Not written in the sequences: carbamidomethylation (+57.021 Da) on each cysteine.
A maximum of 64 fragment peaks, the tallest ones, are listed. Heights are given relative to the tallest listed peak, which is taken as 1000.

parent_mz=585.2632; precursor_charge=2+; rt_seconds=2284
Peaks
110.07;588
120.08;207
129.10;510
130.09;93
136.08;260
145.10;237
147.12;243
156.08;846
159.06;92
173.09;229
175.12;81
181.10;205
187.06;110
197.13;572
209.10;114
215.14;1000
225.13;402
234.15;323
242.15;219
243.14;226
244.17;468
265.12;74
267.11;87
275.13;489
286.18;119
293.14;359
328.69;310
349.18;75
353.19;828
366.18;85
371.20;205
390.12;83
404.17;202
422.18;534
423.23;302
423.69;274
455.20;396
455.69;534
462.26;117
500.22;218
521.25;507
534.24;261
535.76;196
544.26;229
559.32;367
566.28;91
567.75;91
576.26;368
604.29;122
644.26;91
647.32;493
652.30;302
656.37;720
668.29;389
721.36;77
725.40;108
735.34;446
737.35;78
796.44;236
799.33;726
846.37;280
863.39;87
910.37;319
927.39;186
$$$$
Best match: ELQM(+15.99)MVEHH
How sure: 80%
Could also be: ELQMM(+15.99)VEHH, probability 20%
Source protein: Protein phosphatase 1 regulatory subunit 1A (PPP1R1A, Q13522)
Labelled peaks, taking the likeliest candidate: [(215.14, "a2"), (156.08, "y1"), (353.19, "b3-18"), (799.33, "y6"), (110.07, "immonium H"), (422.18, "y3"), (455.69, "y7-17^2"), (521.25, "y4"), (275.13, "y2-18"), (735.34, "y6-64"), (225.13, "b2-18"), (455.20, "y7-18^2"), (576.26, "parent-18^2"), (293.14, "y2"), (910.37, "y7-17"), (652.30, "y5"), (243.14, "b2"), (242.15, "int LQ"), (500.22, "b4-18"), (371.20, "b3"), (404.17, "y3-18"), (927.39, "y7"), (267.11, "int EH"), (863.39, "y7-64"), (366.18, "int VEH")]

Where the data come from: The sample material stems from Homo sapiens. For these spectra the fragmentation method was HCD.